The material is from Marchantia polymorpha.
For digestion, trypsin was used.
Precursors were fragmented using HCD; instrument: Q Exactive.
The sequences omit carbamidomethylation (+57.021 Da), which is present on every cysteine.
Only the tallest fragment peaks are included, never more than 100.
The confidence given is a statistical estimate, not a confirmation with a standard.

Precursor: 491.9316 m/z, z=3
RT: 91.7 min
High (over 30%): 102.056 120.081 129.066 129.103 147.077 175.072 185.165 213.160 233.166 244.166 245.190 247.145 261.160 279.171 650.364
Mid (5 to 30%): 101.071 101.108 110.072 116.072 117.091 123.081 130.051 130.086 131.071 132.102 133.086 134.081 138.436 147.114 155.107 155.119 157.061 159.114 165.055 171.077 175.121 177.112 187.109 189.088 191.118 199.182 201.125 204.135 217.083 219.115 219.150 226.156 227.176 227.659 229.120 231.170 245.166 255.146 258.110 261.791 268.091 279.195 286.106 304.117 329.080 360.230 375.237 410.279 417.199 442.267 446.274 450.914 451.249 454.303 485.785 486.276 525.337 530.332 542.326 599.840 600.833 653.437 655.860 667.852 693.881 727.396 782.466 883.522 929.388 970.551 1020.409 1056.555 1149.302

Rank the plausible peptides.
SSTDISTEKAPLPK
ID confidence: 99%
Alternatives: none close

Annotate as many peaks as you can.
m/z 101.11: immonium K
m/z 102.06: immonium E
m/z 129.10: y1-H2O+
m/z 130.09: y1-NH3+
m/z 147.08: a2+
m/z 147.11: y1+
m/z 157.06: b2-H2O+
m/z 175.07: b2+
m/z 226.16: y2-H2O+
m/z 227.66: y4++
m/z 244.17: y2+
m/z 258.11: b3-H2O+
m/z 286.11: internal-STD-H2O
m/z 304.12: internal-STD
m/z 410.28: internal-KAPL
m/z 417.20: internal-STDI
m/z 442.27: y8++
m/z 454.30: y4+
m/z 485.79: y9++
m/z 525.34: y5+
m/z 542.33: y10++
m/z 599.84: y11++
m/z 650.36: y12++
m/z 653.44: y6+
m/z 693.88: y13++
m/z 883.52: y8+
m/z 970.55: y9+

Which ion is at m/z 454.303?
The peak at m/z 454.303 is y4+: the last 4 residues (PLPK), charge 1+.

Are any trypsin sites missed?
1 (after K9).

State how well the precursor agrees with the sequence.
The calculated m/z is 491.9314, so the error is +0.5 ppm.

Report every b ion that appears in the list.
b2.